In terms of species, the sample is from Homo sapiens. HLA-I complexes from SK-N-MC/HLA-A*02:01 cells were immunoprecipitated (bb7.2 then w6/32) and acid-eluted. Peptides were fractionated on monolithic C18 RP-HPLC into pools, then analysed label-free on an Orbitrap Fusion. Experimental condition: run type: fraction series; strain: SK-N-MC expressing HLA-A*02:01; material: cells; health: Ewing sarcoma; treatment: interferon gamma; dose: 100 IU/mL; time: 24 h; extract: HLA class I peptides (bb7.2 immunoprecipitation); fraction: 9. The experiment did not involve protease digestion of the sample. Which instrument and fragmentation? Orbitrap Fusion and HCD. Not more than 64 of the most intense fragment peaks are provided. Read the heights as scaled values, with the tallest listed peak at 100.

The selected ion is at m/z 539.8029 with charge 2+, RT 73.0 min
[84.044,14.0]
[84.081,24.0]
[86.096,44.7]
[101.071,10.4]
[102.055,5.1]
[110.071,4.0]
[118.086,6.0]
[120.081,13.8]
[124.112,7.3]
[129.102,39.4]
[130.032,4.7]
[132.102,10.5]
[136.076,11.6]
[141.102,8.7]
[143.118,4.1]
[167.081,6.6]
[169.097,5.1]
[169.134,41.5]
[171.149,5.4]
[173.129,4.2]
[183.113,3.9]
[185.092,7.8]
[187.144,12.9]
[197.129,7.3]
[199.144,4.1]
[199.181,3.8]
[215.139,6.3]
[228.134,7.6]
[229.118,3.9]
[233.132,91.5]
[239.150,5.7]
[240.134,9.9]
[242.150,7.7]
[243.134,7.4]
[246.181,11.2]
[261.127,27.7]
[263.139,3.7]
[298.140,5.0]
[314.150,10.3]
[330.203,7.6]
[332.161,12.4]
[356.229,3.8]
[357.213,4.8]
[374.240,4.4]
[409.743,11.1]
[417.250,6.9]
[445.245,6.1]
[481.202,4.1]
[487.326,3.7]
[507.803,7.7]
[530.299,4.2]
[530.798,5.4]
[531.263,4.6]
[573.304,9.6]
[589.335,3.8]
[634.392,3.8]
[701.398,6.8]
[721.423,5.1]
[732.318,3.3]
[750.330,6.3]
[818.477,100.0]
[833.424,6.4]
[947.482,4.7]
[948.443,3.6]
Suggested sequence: M[Oxidation]LPSFLQKV
Confidence in the match: 99%
Molecular formula: C50H83N11O13S
Monoisotopic mass: 1077.5893 Da
Mass error: +1.8 ppm
Protein match: Oxysterol-binding protein-related protein 1 (OSBPL1A, Q9BXW6)
Position in protein: 393-401
Taxon: Homo sapiens
Neutral mass: 1077.591 Da
Order not shown by the fragments: M1-L2
Peak assignments:
[84.044,14.0] imm(Q-NH3)
[84.081,24.0] imm(K-NH3)
[86.096,44.7] imm(L/I)
[101.071,10.4] imm(Q)
[102.055,5.1] unassigned
[110.071,4.0] unassigned
[118.086,6.0] y1
[120.081,13.8] imm(F)
[124.112,7.3] unassigned
[129.102,39.4] unassigned
[130.032,4.7] unassigned
[132.102,10.5] unassigned
[136.076,11.6] unassigned
[141.102,8.7] unassigned
[143.118,4.1] unassigned
[167.081,6.6] int. PS-H2O
[169.097,5.1] unassigned
[169.134,41.5] unassigned
[171.149,5.4] unassigned
[173.129,4.2] unassigned
[183.113,3.9] unassigned
[185.092,7.8] int. PS
[187.144,12.9] unassigned
[197.129,7.3] b2-CH4SO
[199.144,4.1] unassigned
[199.181,3.8] unassigned
[215.139,6.3] unassigned
[228.134,7.6] unassigned
[229.118,3.9] unassigned
[233.132,91.5] a2
[239.150,5.7] unassigned
[240.134,9.9] unassigned
[242.150,7.7] int. LQ
[243.134,7.4] unassigned
[246.181,11.2] y2
[261.127,27.7] b2
[263.139,3.7] unassigned
[298.140,5.0] unassigned
[314.150,10.3] int. PSF-H2O
[330.203,7.6] unassigned
[332.161,12.4] int. PSF
[356.229,3.8] y3-H2O
[357.213,4.8] y3-NH3
[374.240,4.4] y3
[409.743,11.1] y7++
[417.250,6.9] unassigned
[445.245,6.1] int. LPSF
[481.202,4.1] unassigned
[487.326,3.7] y4
[507.803,7.7] precursor-CH4SO++
[530.299,4.2] unassigned
[530.798,5.4] precursor-H2O++
[531.263,4.6] unassigned
[573.304,9.6] int. PSFLQ
[589.335,3.8] unassigned
[634.392,3.8] y5
[701.398,6.8] int. PSFLQK
[721.423,5.1] y6
[732.318,3.3] unassigned
[750.330,6.3] unassigned
[818.477,100.0] y7
[833.424,6.4] b7
[947.482,4.7] unassigned
[948.443,3.6] unassigned